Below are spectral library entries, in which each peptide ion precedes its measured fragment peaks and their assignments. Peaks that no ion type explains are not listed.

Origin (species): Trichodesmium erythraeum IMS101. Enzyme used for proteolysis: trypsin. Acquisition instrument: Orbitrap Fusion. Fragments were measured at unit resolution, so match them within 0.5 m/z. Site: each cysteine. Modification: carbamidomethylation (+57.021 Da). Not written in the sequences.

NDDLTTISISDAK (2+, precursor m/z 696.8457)
129.03 26 y1-H2O+
201.13 19 y2-NH3+
202.08 33 a2+
212.99 27 b2-NH3+
218.17 21 y2+
230.08 66 b2+
327.07 18 b3-H2O+
328.02 35 b3-NH3+
345.09 55 b3+
367.25 22 y7++
403.12 28 y4-NH3+
420.16 65 y4+
458.22 17 b4+
533.18 23 y5+
541.09 23 b5-H2O+
620.28 100 y6+
621.24 21 y6+ iso1
733.40 51 y7+
734.34 22 y7+ iso1
755.31 17 b7-H2O+
834.41 52 y8+
835.28 18 y8+ iso1
935.46 67 y9+
936.43 21 y9+ iso1
1048.56 31 y10+
Match probability: 99%

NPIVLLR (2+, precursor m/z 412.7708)
157.06 4 y1-H2O+
158.06 8 y1-NH3+
175.13 39 y1+
195.08 14 b2-NH3+
271.14 17 y2-NH3+
288.19 26 y2+
308.14 13 b3-NH3+
325.14 6 b3+
384.22 5 y3-NH3+
401.25 81 y3+
402.25 25 y3+ iso1
483.32 5 y4-NH3+
500.35 100 y4+
596.35 6 y5-NH3+
613.39 48 y5+
614.41 23 y5+ iso1
693.42 5 y6-NH3+
710.48 5 y6+
Match probability: 99%